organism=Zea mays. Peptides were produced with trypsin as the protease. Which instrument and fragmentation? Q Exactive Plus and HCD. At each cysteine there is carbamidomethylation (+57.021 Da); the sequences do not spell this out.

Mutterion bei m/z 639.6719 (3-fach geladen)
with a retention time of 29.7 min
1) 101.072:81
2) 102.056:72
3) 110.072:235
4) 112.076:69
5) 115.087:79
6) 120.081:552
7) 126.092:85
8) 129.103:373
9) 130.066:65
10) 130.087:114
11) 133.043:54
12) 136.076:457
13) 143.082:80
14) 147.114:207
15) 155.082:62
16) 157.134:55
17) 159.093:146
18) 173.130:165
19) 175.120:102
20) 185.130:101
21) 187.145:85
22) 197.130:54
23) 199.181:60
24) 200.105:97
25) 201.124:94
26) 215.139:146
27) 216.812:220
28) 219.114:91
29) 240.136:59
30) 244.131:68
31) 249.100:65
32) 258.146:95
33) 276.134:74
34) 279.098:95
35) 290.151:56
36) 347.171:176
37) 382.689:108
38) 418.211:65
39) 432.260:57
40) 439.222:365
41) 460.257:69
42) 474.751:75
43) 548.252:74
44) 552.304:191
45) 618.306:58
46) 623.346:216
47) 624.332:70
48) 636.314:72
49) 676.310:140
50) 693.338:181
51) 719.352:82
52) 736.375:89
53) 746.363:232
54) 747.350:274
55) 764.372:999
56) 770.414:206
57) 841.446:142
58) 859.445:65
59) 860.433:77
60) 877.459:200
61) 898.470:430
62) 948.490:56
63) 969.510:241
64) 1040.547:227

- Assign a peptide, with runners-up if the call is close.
  QHLGEAGAIAAGAFALYEK (firm, 99%)

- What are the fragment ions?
  101.07  a1
102.06  imm E
110.07  imm H
115.09  int. AA-CO
120.08  imm F
129.10  y1-H2O
130.07  y2-NH3 2+
130.09  y1-NH3
136.08  imm Y
143.08  int. AA
147.11  y1
157.13  int. AI-CO
185.13  int. AI
200.11  int. AGA
219.11  int. AF
249.10  b2-NH3
258.15  y2-H2O
276.13  int. GAF
290.15  int. AFA
347.17  b7 2+
382.69  b8 2+
439.22  y3
474.75  b10 2+
548.25  b5-NH3
552.30  y4
618.31  b6-H2O
623.35  y5
636.31  b6
676.31  b7-NH3
693.34  b7
736.38  a8
746.36  b8-H2O
747.35  b8-NH3
764.37  b8
770.41  y6
841.45  y7
859.45  b9-H2O
860.43  b9-NH3
877.46  b9
898.47  y8
948.49  b10
969.51  y9
1040.55  y10

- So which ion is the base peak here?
  The peak at m/z 764.372 is b8: the first 8 residues (QHLGEAGA), charge 1+.

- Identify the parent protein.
  Uncharacterized protein (Zm00014a_010243, A0A3L6GF22), residues 65 to 83; number of other genes with the same peptide: 4.